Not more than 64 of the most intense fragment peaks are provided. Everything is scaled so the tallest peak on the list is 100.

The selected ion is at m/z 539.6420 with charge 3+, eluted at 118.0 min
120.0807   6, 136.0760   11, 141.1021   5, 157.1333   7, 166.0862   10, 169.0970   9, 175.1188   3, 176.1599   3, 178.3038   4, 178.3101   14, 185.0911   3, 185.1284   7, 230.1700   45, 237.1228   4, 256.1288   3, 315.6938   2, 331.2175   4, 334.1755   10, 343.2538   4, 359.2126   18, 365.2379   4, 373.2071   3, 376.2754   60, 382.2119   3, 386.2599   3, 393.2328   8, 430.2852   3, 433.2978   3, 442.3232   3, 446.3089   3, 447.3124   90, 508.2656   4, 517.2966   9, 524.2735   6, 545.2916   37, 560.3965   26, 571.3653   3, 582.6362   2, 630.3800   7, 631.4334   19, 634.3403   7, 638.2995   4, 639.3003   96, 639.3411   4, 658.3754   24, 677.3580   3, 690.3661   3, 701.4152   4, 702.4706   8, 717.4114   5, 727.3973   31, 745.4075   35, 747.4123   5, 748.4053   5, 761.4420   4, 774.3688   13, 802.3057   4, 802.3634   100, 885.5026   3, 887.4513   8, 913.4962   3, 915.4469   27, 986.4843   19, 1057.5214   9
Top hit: (tmt)-YMDYLAALAK(tmt)
Confidence: very strong, 99%
Next best: none
Mods: a TMT 6/10/11-plex tag on the N-terminus and a TMT 6/10/11-plex tag on K10
Formula: C70[13C]8H123N13[15N]2O19S
Intensity explained: 63%
Protein: Proteasome subunit beta type-2 (Psmb2, Q9R1P3)
Residues: 117-126
Taxon: Mus musculus
Cleavage: one end was not made by the enzyme
Assigned peaks:
376.28 y1
447.31 y2
560.40 y3
631.43 y4
702.47 y5
393.23 b1
524.27 b2
639.30 b3
802.36 b4
915.45 b5
986.48 b6
1057.52 b7
430.29 y2-NH3
365.24 a1
774.37 a4
887.45 a5
157.13 int LA-CO
185.13 int LA
136.08 immonium Y
230.17 tag ion

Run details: The origin of the sample is Mus musculus. The sample: material: jejunal tissue. Digestion was done with trypsin. Instrument: Orbitrap Fusion Lumos; fragmentation: HCD.